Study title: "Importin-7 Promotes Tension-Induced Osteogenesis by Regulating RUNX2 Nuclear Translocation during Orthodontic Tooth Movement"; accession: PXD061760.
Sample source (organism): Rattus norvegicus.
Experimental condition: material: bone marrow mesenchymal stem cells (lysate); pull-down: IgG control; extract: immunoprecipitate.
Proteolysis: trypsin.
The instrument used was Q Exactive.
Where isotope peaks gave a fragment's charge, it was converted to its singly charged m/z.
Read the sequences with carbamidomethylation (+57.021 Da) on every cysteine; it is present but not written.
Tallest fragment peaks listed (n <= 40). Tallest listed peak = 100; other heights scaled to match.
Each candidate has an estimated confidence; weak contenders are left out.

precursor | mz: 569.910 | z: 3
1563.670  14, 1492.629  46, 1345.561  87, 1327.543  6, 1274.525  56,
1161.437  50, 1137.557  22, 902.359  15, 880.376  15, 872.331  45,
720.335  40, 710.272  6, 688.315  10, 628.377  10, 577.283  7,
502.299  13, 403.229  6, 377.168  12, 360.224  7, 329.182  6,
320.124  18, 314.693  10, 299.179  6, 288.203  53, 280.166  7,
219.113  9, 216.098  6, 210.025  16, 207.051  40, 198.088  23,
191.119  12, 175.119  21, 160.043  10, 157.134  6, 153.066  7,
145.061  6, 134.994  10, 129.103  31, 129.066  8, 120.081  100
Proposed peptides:
1. GSAFAIGSDGLCCQSR with a sodium ion in place of a proton (+21.982 Da) (unlocalised) (0.90)
Source protein: ATP-dependent RNA helicase DDX1 (Ddx1, Q641Y8)
Location: 99-114
Taxon: Rattus norvegicus
Observed mass: 1706.708 Da
Explained peaks: 120.081 is imm F | 1345.561 is y12 | 1274.525 is y11 | 1161.437 is y10 | 1492.629 is y13 | 198.088 is b3-H2O | 175.119 is y1 | 880.376 is y7 | 1563.670 is y14 | 191.119 is internal AF-CO | 219.113 is internal AF | 145.061 is b2 | 1327.543 is y12-H2O | 710.272 is y5 | 216.098 is b3 | 329.182 is internal AIGS